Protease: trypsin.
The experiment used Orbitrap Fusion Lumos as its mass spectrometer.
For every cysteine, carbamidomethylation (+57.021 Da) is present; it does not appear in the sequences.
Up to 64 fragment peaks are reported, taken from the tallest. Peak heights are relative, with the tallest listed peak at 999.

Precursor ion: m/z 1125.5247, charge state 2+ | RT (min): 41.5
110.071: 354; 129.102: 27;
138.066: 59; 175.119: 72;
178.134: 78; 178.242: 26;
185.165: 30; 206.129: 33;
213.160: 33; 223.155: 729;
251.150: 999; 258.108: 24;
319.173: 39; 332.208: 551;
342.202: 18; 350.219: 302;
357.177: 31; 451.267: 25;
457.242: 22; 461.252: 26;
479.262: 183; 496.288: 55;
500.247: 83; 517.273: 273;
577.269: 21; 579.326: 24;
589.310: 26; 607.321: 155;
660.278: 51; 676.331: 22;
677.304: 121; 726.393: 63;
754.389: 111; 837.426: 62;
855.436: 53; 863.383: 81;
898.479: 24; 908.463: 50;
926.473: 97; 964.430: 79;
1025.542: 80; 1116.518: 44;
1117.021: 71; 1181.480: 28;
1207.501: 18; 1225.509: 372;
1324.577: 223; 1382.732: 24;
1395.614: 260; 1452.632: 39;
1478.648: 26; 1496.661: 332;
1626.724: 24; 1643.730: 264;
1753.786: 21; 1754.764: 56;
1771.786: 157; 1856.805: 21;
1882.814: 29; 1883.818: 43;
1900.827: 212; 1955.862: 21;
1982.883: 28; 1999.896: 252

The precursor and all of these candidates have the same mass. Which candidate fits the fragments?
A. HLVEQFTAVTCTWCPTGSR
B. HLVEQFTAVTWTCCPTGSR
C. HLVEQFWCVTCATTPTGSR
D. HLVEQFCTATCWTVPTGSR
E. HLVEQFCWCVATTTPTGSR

Choice A, HLVEQFTAVTCTWCPTGSR. The counts of b and y ions that match are 22 for A, 20 for B, 13 for C, 13 for D and 13 for E.

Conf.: 99%
Marked peaks: 110.071 (H immonium), 175.119 (y1), 185.165 (int(LV-CO)), 213.160 (int(LV)), 223.155 (a2), 251.150 (b2), 258.108 (int(EQ)), 319.173 (y3), 332.208 (b3-H2O), 342.202 (int(LVE)), 350.219 (b3), 357.177 (int(VEQ)), 451.267 (a4), 461.252 (b4-H2O), 479.262 (b4), 500.247 (y5-NH3), 517.273 (y5), 579.326 (a5), 589.310 (b5-H2O), 607.321 (b5), 660.278 (y6-NH3), 677.304 (y6), 726.393 (a6), 754.389 (b6), 837.426 (b7-H2O), 855.436 (b7), 863.383 (y7), 898.479 (a8), 908.463 (b8-H2O), 926.473 (b8), 964.430 (y8), 1025.542 (b9), 1116.518 (parent-H2O²⁺), 1117.021 (parent-NH3²⁺), 1207.501 (y10-H2O), 1225.509 (y10), 1324.577 (y11), 1395.614 (y12), 1478.648 (y13-H2O), 1496.661 (y13), 1643.730 (y14), 1753.786 (y15-H2O), 1754.764 (y15-NH3), 1771.786 (y15), 1882.814 (y16-H2O), 1883.818 (y16-NH3), 1900.827 (y16), 1982.883 (y17-NH3), 1999.896 (y17)